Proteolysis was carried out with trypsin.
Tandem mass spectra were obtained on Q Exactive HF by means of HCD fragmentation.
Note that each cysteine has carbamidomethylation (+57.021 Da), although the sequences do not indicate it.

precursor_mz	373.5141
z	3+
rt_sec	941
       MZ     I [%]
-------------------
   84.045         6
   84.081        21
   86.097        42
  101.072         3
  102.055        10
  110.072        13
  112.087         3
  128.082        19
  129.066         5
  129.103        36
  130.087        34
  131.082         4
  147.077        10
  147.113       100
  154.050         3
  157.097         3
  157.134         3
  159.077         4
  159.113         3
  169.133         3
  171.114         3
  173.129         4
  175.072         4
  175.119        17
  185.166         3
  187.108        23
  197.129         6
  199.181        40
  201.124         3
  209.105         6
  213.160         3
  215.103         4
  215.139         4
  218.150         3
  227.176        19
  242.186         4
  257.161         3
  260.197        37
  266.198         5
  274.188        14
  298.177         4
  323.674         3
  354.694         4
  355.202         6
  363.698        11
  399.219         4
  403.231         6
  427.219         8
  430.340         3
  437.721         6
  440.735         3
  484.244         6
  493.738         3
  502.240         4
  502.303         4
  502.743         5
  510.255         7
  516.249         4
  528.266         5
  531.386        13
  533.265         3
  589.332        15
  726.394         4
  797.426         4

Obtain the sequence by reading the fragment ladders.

The neutral mass calculated from the precursor m/z 373.5141 and charge 3+ is 1117.520 Da.

y ladder from the C-terminus, baseline water + proton = 19.018:
y1 175.119: +156.101 = R
y2 274.188: +99.069 = V
y3 403.231: +129.043 = E
y4 502.303: +99.072 = V
y5 589.332: +87.029 = S
y6 726.394: +137.062 = H
y7 797.426: +71.032 = A
Spacing between the final y ion and MH+: 321.10 = a gap, left open

These singly charged ions give only part of the sequence: <gap 321.10>AHSVEVR.

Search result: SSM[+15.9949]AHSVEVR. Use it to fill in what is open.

Gap 321.10 -> SSM[+15.9949] (321.099)
Whole peptide: calculated 1117.519 Da, measured 1117.520.

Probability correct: 99%
Fragment ions:
m/z 175.119: y1 +R
m/z 274.188: y2 +V
m/z 403.231: y3 +E
m/z 502.303: y4 +V
m/z 589.332: y5 +S
m/z 726.394: y6 +H
m/z 363.698: y6++
m/z 797.426: y7 +A
m/z 399.219: y7++
m/z 516.249: y9++ +SM[+15.9949]
m/z 175.072: b2 +SS
m/z 257.161: y2-NH3
m/z 354.694: y6-H2O++
m/z 147.077: a2
m/z 84.045: imm(E-H2O)
m/z 102.055: imm(E)
m/z 110.072: imm(H)
m/z 112.087: imm(R-NH3)